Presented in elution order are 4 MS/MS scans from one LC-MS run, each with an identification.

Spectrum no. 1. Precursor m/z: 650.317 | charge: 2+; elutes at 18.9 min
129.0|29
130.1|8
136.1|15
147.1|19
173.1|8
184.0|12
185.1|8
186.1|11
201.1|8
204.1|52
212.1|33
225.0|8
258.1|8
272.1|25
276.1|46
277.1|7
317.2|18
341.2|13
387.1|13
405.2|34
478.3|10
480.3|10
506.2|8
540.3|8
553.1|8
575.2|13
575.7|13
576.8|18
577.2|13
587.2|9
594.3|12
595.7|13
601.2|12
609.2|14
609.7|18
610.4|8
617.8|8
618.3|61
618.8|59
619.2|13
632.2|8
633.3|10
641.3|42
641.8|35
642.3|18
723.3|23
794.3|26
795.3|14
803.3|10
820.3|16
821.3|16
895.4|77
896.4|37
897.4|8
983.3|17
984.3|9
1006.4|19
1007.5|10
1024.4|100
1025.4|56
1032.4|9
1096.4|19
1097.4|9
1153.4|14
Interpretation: M(ox)KETAENYLGK
Reliability: 99%
Mods: oxidation on M1
Ions assigned: y9 (1024.4) | y8 (895.4) | y9+i (1025.4) | y2 (204.1) | b2 (276.1) | parent-18^2 (641.3) | y8+i (896.4) | b3 (405.2) | y1-18 (129.0) | y7 (794.3) | y6 (723.3) | b9 (1096.4) | y9-18 (1006.4) | y1 (147.1) | y10^2 (576.8) | y3 (317.2) | b8 (983.3) | b7 (820.3) | Y immonium (136.1) | b10 (1153.4) | y7+i (795.3) | b3-18 (387.1) | b5 (577.2) | y5 (594.3) | y2-18 (186.1) | b7-17 (803.3) | a4 (478.3) | y4 (480.3) | b9+i (1097.4) | b8+i (984.3) | b4 (506.2) | b2-18 (258.1)

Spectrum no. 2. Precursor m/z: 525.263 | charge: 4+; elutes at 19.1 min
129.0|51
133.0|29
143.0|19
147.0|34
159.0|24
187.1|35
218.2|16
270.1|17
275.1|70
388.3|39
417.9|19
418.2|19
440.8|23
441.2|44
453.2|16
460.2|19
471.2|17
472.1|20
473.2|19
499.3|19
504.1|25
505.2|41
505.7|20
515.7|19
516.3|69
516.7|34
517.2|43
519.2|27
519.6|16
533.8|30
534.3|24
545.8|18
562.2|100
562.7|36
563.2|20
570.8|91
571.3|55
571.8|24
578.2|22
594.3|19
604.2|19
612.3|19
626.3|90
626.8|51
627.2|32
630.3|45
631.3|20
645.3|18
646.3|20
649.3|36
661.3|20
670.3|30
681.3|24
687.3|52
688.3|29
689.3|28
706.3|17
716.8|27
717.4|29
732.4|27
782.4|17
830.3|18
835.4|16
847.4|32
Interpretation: M(ox)RELVHVQGGQC(cam)GNQIGAK
Reliability: 99%
Mods: oxidation on M1 and carbamidomethylation on C12
Ions assigned: b10^2 (562.2) | b11^2 (626.3) | y3 (275.1) | y5 (516.3) | y7 (687.3) | y1-18 (129.0) | y6 (630.3) | b7^2 (441.2) | b8^2 (505.2) | y4 (388.3) | y10^2 (516.7) | y1 (147.0) | y8 (847.4) | b9^2 (533.8) | y7-17 (670.3) | y7+i (688.3) | y6+i (631.3) | y6-18 (612.3) | b5 (645.3) | y8-17 (830.3) | b6 (782.4) | b12^2 (706.3) | y2 (218.2)

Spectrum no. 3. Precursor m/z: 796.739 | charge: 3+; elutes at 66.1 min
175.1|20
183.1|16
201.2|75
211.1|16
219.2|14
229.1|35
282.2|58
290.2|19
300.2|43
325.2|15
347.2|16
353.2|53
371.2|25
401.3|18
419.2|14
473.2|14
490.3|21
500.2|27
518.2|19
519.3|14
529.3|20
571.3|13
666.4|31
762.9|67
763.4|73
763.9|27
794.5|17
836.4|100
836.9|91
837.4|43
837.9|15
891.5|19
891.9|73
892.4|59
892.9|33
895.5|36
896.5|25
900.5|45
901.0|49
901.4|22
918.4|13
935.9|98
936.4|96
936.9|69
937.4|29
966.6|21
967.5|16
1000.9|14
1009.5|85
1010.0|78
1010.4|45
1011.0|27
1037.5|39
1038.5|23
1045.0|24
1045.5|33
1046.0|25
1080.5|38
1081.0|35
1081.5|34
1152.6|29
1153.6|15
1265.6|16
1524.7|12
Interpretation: EVAAFAQFGSDLDAATQHQLLR
Reliability: 99%
Mods: none
Ions assigned: y15^2 (836.4) | y17^2 (935.9) | y18^2 (1009.5) | a2 (201.2) | y14^2 (762.9) | b3-18 (282.2) | b4-18 (353.2) | y16^2 (900.5) | b3 (300.2) | y9 (1037.5) | y20^2 (1080.5) | y7 (895.5) | b2 (229.1) | y19^2 (1045.5) | y5 (666.4) | y10 (1152.6) | b5-18 (500.2) | b4 (371.2) | y7+i (896.5) | y9+i (1038.5) | y8 (966.6) | a5 or y13^3 (490.3) | y1 (175.1) | y4 (529.3) | b5 (518.2) | y16-18^2 (891.5) | y3 (401.3) | y6 (794.5) | b2-18 (211.1) | y8+i (967.5) | y11 (1265.6) | y10+i (1153.6) | b6-18 (571.3) | y14 (1524.7)

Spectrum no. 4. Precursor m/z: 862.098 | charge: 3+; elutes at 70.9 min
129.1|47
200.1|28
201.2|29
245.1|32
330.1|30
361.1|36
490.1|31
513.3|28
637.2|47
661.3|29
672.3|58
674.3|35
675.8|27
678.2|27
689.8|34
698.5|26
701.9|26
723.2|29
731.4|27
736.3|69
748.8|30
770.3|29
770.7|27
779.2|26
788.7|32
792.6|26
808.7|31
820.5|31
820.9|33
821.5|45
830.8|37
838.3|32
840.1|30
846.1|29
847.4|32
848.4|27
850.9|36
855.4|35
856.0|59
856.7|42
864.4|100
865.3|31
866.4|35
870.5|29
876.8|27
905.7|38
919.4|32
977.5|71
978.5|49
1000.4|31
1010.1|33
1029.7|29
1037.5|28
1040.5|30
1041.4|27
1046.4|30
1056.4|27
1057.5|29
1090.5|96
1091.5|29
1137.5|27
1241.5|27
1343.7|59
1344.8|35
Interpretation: AQTFTTYADNQPGVLIQVFEGER
Reliability: 90%
Mods: none
Ions assigned: y7 (864.4) | y9 (1090.5) | y8 (977.5) | y6 (736.3) | y12 (1343.7) | parent-18^3 (856.0) | y12^2 (672.3) | y8+i (978.5) | y5 (637.2) | y15^2 (850.9) | y3 (361.1) | y12+i (1344.8) | b8-18 (866.4) | y7+i (865.3) | y4 (490.1) | y9+i (1091.5) | b2 (200.1) | b11 (1241.5) | b13^2 (698.5)

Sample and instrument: The peptides result from digestion with trypsin. The mass spectrometer was Orbitrap Fusion. Low-resolution MS/MS; allow 0.5 m/z on fragment masses.